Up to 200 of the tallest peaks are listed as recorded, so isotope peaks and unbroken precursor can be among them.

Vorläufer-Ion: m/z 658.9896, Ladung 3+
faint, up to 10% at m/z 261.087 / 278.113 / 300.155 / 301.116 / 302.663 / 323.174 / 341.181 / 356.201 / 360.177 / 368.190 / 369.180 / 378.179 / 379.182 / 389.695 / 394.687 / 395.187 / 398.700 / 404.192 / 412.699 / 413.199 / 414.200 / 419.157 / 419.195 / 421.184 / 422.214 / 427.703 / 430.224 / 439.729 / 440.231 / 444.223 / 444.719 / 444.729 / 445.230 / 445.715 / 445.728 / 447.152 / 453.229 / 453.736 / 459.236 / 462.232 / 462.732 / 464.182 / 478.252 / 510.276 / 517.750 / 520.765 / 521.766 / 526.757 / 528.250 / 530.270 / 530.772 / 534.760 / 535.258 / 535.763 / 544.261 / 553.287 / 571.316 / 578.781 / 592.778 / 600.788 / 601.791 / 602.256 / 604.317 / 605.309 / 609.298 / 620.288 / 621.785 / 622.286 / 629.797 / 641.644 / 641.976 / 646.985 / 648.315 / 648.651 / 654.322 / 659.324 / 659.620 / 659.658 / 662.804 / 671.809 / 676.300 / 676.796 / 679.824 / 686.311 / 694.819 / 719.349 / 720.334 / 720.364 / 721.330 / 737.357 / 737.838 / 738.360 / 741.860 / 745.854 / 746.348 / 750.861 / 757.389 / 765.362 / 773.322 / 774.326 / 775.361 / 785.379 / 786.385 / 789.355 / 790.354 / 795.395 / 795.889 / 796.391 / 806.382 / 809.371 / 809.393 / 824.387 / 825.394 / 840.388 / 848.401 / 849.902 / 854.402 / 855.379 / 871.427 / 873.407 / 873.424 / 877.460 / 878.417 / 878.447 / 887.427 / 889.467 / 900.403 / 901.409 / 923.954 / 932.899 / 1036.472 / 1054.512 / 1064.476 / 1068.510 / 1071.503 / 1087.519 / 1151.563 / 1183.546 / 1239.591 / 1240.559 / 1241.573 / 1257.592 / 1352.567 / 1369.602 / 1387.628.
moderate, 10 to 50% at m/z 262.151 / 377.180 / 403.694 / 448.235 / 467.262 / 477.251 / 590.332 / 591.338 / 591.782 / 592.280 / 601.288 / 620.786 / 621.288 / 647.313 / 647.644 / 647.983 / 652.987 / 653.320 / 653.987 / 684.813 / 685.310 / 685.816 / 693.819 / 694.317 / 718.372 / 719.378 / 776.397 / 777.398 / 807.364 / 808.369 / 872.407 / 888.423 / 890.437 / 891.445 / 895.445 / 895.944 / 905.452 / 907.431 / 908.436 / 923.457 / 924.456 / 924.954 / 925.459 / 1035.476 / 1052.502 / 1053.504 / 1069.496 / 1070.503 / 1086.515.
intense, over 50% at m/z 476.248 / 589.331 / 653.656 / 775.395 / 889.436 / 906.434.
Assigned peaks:
ion	m/z
y2 +SR	262.151
y3 +D	377.180
y4 +V	476.248
y5 +I	589.331
y6 +E	718.372
y7 +G	775.395
y8 +N	889.436
y9 +Y	1052.502
y9^2	526.757
y10 +V	1151.563
y13^2 +HDS	745.854
y14^2 +V	795.395
y16^2 +SI	895.445
b7	737.357
b7^2	369.180
b8 +S	824.387
b8^2	412.699
b9 +V	923.457
b9^2	462.232
b10 +Y	1086.515
b11^2 +N	600.788
b12 +G	1257.592
b13^2 +E	693.819
y5-H2O	571.316
y7-H2O	757.389
y8-H2O	871.427
y8-NH3	872.407
y9-NH3	1035.476
y9-H2O^2	517.750
b4-H2O	368.190
b5-H2O	467.262
b6-H2O	604.317
b6-NH3	605.309
b6-H2O^2	302.663
b7-H2O	719.349
b7-NH3	720.334
b7-H2O^2	360.177
b8-H2O	806.382
b8-NH3	807.364
b8-H2O^2	403.694
b9-H2O	905.452
b9-NH3	906.434
b9-H2O^2	453.229
b10-H2O	1068.510
b10-NH3	1069.496
b10-H2O^2	534.760
b11-NH3	1183.546
b11-H2O^2	591.782
b12-H2O	1239.591
b12-NH3	1240.559
b12-H2O^2	620.288
b12-NH3^2	620.786
b13-NH3	1369.602
b13-H2O^2	684.813
b13-NH3^2	685.310
b14-NH3^2	741.860
b16-H2O^2	848.401
a8	796.391
prec-H2O^3	652.987
internal YN	278.113
internal GEI	300.155
internal NGE	301.116
internal NGEI	414.200
y3 M+1	378.179
y3 M+2	379.182
b8-H2O^2 M+1	404.192
b8^2 M+1	413.199
b9^2 M+1	462.732
y4 M+1	477.251
y4 M+2	478.252
b10-H2O^2 M+1	535.258
b10-H2O^2 M+2	535.763
y5 M+1	590.332
y5 M+2	591.338
b11-H2O^2 M+1	592.280
b11-H2O^2 M+2	592.778
b11^2 M+1	601.288
b11^2 M+2	601.791
b12-NH3^2 M+1	621.288
b12-NH3^2 M+2	621.785
b12-NH3^2 M+3	622.286
prec-H2O^3 M+1	653.320
prec-H2O^3 M+2	653.656
prec-H2O^3 M+3	653.987
b13-NH3^2 M+1	685.816
b13^2 M+1	694.317
b13^2 M+2	694.819
y6 M+1	719.378
b7 M+1	738.360
y13^2 M+1	746.348
y7 M+1	776.397
y7 M+2	777.398
y14^2 M+1	795.889
b8-NH3 M+1	808.369
b8-NH3 M+2	809.371
b8 M+1	825.394
y8-NH3 M+1	873.407
y8 M+1	890.437
y8 M+2	891.445
y16^2 M+1	895.944
b9-NH3 M+1	907.431
b9-NH3 M+2	908.436
b9 M+1	924.456
b9 M+2	925.459
y9-NH3 M+1	1036.472
y9 M+1	1053.504
y9 M+2	1054.512
b10-NH3 M+1	1070.503
b10-NH3 M+2	1071.503
b10 M+1	1087.519
Ranking: {"QGSIVHDSVYNGEIVDSR": "99%"}
Chemical formula: C83H131N25O31 | Monoisotopic mass: 1973.9443 Da | Intensity explained: 77% | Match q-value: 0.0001 | Measured neutral mass: 1973.947 Da | Stretches of unproven order: Q1-G2, S3-I4, H6-D7, S17-R18

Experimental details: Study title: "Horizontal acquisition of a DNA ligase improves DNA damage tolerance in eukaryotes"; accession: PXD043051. Sample organism: Adineta vaga. The sample: material: whole animal soluble protein extract. Proteins were digested with trypsin. For these measurements the instrument was timsTOF Pro.